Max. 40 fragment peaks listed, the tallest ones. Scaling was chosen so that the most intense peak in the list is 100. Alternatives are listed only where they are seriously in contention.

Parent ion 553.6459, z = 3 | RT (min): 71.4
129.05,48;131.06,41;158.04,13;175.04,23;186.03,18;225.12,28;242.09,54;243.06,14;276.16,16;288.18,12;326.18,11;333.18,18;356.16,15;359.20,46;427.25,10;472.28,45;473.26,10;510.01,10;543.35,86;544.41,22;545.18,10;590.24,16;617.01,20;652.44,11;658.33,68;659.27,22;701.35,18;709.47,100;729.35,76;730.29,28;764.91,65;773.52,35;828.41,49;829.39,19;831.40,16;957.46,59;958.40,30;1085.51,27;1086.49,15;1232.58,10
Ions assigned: 175.04 [y1 +R]; 288.18 [y2 +L]; 359.20 [y3 +A]; 472.28 [y4 +L]; 658.33 [y6 +DA]; 729.35 [y7 +A]; 828.41 [y8 +V]; 957.46 [y9 +E]; 1085.51 [y10 +K]; 1232.58 [y11 +F]; 617.01 [y11++]; 652.44 [y12++ +A]; 709.47 [y13++ +N]; 773.52 [y14++ +Q]; 242.09 [b2 +IQ]; 356.16 [b3 +N]; 427.25 [b4 +A]; 831.40 [b7 +FKE]; 158.04 [y1-NH3]; 225.12 [b2-NH3]; 543.35 [y5 or y10++]; 473.26 [y4 13C]; 659.27 [y6 13C]; 730.29 [y7 13C]; 829.39 [y8 13C]; 958.40 [y9 13C]; 1086.49 [y10 13C]
Assignment: IQNAFKEVADALALR (very strong, 99%)
Modifications: none
Molecular formula: C74H123N21O22
Monoisotopic mass: 1657.9152 Da
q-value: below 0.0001
Observed mass: 1657.916 Da
Stretches of unproven order: D10-A11

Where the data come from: Protease: trypsin. Instrument and fragmentation method: Orbitrap Fusion, HCD. The fragment scans are low resolution (about ±0.5 m/z).